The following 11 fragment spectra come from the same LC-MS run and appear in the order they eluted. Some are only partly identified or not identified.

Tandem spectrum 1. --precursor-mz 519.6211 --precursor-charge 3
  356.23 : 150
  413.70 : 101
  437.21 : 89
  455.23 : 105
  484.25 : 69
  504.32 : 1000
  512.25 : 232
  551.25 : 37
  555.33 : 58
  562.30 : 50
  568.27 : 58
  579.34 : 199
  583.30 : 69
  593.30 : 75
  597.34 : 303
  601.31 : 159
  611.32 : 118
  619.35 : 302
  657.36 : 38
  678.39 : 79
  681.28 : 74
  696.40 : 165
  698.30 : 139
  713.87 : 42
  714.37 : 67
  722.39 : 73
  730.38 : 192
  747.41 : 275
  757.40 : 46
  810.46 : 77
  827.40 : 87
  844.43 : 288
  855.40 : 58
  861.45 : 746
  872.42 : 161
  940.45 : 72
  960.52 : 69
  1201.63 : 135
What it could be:
#1 IKNPGSVNQDPIFK [99%]
Ions assigned:
504.32: y4
619.35: y5
747.41: y6
861.45: y7
960.52: y8
1201.63: y11
601.31: y11²⁺
722.39: y13²⁺
356.23: b3
597.34: b6
810.46: b8
730.38: y6-NH3
844.43: y7-NH3
713.87: y13-NH3²⁺
678.39: b7-H2O
455.23: internal-PGSVN
714.37: y13-NH3²⁺+i

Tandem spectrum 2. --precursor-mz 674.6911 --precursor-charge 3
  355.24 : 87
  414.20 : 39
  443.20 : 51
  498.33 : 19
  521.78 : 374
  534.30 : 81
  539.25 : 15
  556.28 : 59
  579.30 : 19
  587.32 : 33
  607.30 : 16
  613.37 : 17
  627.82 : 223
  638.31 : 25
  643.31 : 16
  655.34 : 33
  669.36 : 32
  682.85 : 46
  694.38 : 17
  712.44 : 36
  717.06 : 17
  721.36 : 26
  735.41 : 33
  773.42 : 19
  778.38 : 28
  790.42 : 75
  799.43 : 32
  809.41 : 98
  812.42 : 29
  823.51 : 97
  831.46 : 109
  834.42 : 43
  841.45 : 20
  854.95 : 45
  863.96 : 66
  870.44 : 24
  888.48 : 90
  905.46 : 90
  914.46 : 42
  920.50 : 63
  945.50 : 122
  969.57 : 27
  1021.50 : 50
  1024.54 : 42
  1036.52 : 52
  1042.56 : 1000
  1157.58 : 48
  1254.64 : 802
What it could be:
#1 LVAAIDGQPDPGGPTVK(+57.02)DSK [35%]
Ions assigned:
831.46: y7
888.48: y8
945.50: y9
1042.56: y10
521.78: y10²⁺
1157.58: y11
579.30: y11²⁺
1254.64: y12
627.82: y12²⁺
834.42: y16²⁺
905.46: y18²⁺
355.24: b4
1024.54: y10-H2O
414.20: internal-IDGQ

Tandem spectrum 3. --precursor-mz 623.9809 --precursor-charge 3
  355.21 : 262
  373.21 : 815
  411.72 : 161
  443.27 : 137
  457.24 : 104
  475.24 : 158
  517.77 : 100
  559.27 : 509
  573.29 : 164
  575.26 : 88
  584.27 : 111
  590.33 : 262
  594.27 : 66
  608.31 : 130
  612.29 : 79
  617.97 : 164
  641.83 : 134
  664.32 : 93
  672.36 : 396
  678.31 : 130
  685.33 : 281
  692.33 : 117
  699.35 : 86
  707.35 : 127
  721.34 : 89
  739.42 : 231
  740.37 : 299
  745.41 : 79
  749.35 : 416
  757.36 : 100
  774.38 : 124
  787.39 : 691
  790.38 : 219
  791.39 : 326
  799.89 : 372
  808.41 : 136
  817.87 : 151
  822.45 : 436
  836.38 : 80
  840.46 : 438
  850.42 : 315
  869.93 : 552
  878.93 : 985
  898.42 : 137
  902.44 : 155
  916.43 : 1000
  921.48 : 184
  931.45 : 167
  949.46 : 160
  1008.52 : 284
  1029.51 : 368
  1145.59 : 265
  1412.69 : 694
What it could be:
#1 LGTTQSHHSLW(+31.99)FAQPK [90%]
Ions assigned:
443.27: y4
590.33: y5
808.41: y6
921.48: y7
1008.52: y8
1145.59: y9
573.29: y9²⁺
641.83: y10²⁺
685.33: y11²⁺
799.89: y13²⁺
850.42: y14²⁺
878.93: y15²⁺
373.21: b4
949.46: b9
475.24: b9²⁺
740.37: y12-H2O²⁺
791.39: y13-NH3²⁺
869.93: y15-H2O²⁺
707.35: b7-H2O
931.45: b9-H2O
617.97: p-H2O³⁺

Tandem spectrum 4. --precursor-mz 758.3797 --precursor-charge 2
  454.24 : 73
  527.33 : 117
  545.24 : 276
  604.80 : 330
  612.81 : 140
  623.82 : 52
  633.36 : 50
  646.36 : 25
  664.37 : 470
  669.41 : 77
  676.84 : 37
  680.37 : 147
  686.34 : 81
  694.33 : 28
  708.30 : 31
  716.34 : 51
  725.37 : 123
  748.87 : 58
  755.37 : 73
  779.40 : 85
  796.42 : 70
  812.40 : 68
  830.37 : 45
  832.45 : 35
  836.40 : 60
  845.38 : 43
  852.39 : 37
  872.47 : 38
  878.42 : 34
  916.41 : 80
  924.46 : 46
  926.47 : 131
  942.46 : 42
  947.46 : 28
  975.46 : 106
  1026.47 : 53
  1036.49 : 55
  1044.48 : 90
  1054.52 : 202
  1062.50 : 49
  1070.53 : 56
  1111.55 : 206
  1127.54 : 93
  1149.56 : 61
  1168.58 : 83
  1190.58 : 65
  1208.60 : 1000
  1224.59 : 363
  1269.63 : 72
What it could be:
#1 KYP(+15.99)GGAFDPLGYSK [25%]
Ions assigned:
664.37: y6
779.40: y7
926.47: y8
1054.52: y10
1111.55: y11
1224.59: y12
612.81: y12²⁺
694.33: y13²⁺
852.39: b8
646.36: y6-H2O

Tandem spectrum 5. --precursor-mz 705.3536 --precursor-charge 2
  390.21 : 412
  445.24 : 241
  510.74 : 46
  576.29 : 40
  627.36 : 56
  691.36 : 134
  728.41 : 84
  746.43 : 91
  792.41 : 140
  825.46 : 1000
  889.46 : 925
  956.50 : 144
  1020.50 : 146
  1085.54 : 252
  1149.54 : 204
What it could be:
#1 IFEMPTGGAAIM(+15.99)R [90%]
Ions assigned:
691.36: y7
792.41: y8
889.46: y9
445.24: y9²⁺
1020.50: y10
1149.54: y11
390.21: b3
627.36: y7-CH4SO
728.41: y8-CH4SO
825.46: y9-CH4SO
956.50: y10-CH4SO
1085.54: y11-CH4SO

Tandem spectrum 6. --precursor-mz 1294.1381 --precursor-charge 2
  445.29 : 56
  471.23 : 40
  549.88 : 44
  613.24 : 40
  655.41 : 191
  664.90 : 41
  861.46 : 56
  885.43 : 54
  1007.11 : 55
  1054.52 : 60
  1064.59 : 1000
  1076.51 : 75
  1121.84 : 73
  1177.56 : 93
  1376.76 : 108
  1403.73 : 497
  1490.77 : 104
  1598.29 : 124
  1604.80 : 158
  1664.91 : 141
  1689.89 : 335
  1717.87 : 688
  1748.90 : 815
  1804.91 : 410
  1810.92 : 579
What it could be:
#1 GESENLYEVRLISNLSTNSVSSTS at M+1 [90%]
Ions assigned:
1664.91: y16
1177.56: b10
1403.73: b12
1490.77: b13
1604.80: b14
1717.87: b15
1804.91: b16
613.24: b6-NH3
1689.89: a15

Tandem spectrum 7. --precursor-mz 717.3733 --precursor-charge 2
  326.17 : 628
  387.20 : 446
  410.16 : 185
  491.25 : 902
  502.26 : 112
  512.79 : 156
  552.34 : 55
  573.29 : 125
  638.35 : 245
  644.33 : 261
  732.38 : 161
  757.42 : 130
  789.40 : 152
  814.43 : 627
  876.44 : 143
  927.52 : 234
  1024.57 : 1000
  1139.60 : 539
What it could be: no confident match

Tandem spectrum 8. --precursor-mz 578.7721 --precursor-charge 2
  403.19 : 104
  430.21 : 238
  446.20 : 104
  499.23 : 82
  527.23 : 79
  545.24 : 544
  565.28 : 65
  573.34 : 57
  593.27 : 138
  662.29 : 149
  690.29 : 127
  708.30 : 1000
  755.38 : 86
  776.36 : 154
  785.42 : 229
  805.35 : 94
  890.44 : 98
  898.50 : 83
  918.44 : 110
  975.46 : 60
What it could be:
#1 YPGGAFDPLGY [95%]
Ions assigned:
446.20: b5
593.27: b6
708.30: b7
805.35: b8
918.44: b9
975.46: b10
690.29: b7-H2O
565.28: a6
890.44: a9
430.21: internal-PGGAF

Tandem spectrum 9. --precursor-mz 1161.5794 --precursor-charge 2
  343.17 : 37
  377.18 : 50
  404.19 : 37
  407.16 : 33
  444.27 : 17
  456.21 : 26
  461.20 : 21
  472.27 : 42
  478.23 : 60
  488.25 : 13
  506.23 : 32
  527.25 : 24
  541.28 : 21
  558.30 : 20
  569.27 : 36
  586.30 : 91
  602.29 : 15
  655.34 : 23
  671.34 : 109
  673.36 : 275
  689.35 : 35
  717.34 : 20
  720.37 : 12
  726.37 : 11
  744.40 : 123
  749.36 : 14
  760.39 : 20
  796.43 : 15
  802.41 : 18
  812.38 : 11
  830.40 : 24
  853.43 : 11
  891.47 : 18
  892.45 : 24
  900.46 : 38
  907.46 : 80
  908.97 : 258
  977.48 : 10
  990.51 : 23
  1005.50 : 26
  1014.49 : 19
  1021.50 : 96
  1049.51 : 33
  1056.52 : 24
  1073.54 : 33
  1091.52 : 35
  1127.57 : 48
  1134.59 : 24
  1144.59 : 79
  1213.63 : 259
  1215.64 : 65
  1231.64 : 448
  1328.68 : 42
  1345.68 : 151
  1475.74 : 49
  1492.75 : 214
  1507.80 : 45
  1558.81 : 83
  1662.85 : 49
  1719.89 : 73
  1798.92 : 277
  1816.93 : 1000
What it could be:
#1 GEVGYPGGIFNPLNFAP(+15.99)TQEAK [60%]
Ions assigned:
689.35: y6
760.39: y7
907.46: y8
1021.50: y9
1134.59: y10
1231.64: y11
1345.68: y12
1492.75: y13
1662.85: y15
1719.89: y16
1816.93: y17
908.97: y17²⁺
990.51: y18²⁺
506.23: b5
830.40: b9
977.48: b10
1091.52: b11
558.30: y5-H2O
671.34: y6-H2O
1213.63: y11-H2O
1475.74: y13-NH3
1798.92: y17-H2O
900.46: y17-NH3²⁺
478.23: a5
802.41: a9
586.30: internal-PGGIFN

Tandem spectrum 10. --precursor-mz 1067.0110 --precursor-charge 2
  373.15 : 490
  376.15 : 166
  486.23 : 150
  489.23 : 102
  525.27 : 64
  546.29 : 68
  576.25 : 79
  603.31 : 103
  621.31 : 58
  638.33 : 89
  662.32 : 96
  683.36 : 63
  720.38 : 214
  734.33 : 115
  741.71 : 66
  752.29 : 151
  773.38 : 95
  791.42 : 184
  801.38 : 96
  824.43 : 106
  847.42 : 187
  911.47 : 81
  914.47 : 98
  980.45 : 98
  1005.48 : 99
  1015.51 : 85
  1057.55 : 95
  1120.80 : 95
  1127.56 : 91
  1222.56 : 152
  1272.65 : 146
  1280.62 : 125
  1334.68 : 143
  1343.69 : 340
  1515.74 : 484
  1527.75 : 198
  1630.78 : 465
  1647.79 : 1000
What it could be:
#1 GEWLPGLASPDYLTGSLAGDN [90%]
Ions assigned:
376.15: y4
489.23: y5
576.25: y6
734.33: y8
847.42: y9
1222.56: y12
1647.79: y17
373.15: b3
486.23: b4
824.43: b8
911.47: b9
1630.78: y17-NH3

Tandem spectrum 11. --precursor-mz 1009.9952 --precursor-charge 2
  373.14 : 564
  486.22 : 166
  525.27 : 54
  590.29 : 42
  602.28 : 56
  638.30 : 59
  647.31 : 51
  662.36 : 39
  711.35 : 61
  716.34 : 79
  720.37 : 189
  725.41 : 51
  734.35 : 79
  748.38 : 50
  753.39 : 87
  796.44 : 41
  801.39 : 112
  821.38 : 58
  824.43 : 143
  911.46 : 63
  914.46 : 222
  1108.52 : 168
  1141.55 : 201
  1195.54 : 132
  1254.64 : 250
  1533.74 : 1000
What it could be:
#1 GEWLPGLASPDYLTGSLAGD [60%]
Ions assigned:
1108.52: y11
1195.54: y12
1533.74: y16
753.39: b7
824.43: b8
911.46: b9
602.28: y7-H2O
796.44: a8
647.31: internal-PDYLTG

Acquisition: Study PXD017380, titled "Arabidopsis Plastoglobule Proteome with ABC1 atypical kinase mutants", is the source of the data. Sample organism: Arabidopsis thaliana. Thylakoids pelleted from leaf homogenate; plastoglobules released by sonication and floated on sucrose, lyophilized; SDS-PAGE, lanes cut into 7 or 9 slices, in-gel trypsin digestion; label-free nano-LC-MS/MS on Q Exactive. Sample details: strain: Col-0; time: 2.5 weeks growth; medium: soil, 16 hour photoperiod. Digestion protease: trypsin. Instrument used: Q Exactive.